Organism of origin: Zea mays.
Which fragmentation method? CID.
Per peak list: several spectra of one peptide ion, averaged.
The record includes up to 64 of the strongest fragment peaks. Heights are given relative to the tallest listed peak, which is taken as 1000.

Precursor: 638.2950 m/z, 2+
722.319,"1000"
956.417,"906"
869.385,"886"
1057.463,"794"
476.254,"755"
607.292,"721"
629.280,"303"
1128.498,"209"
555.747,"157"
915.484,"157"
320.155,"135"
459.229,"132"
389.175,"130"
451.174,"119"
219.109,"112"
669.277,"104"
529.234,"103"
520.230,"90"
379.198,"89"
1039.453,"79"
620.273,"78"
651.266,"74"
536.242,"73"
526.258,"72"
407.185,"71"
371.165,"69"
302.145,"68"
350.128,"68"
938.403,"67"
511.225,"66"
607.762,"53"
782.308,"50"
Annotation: 379.198 = y3; 476.254 = y4; 607.292 = y5; 722.319 = y6; 869.385 = y7; 956.417 = y8; 1057.463 = y9; 529.234 = y9++; 1128.498 = y10; 219.109 = b2; 320.155 = b3; 407.185 = b4; 669.277 = b6; 459.229 = y4-NH3; 938.403 = y8-H2O; 1039.453 = y9-H2O; 520.230 = y9-H2O++; 555.747 = y10-H2O++; 302.145 = b3-H2O; 389.175 = b4-H2O; 536.242 = b5-H2O; 651.266 = b6-H2O; 782.308 = b7-H2O; 629.280 = precursor-H2O++; 350.128 = int(SFD); 451.174 = int(TSFD)
Suggested sequence: FATSFDMPGFR - high, 99%
Theoretical neutral mass: 1274.5754 Da
Matched intensity: 94%
Cleavages seen: 8 of 10